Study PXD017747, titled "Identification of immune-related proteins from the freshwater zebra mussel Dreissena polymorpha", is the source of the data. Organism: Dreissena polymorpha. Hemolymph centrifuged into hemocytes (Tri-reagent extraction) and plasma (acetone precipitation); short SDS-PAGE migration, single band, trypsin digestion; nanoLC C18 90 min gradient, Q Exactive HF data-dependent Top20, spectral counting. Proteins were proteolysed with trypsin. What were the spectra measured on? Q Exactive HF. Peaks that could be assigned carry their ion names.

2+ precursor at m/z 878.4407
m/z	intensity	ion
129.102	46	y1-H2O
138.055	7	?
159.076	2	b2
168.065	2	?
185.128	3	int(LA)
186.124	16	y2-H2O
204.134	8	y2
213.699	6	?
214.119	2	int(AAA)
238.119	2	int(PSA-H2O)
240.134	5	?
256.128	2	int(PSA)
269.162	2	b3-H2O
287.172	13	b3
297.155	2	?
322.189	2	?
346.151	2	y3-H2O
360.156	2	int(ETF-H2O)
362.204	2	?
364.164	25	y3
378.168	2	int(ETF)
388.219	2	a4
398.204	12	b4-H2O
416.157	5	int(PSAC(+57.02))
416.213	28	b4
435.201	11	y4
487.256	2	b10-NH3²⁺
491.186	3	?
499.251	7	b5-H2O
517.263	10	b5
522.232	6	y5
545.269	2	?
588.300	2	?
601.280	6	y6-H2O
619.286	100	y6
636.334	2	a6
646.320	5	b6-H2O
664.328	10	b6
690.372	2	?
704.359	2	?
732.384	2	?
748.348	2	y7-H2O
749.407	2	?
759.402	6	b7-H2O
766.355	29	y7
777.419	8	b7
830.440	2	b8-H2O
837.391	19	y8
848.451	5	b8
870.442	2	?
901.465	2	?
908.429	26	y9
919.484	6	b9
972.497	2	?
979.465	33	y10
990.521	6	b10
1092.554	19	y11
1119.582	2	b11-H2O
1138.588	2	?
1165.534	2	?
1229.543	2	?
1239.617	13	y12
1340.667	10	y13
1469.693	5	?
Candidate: TGKETFLAAAFPSAC(+57.02)GK (firm)
PTMs: carbamidomethylation on C15
Calculated monoisotopic mass: 1754.8662 Da
Mass error: +0.4 ppm
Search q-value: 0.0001
Species: Dreissena polymorpha
Observed mass: 1754.867 Da
Residues whose order the peaks leave open: T1-G2, G16-K17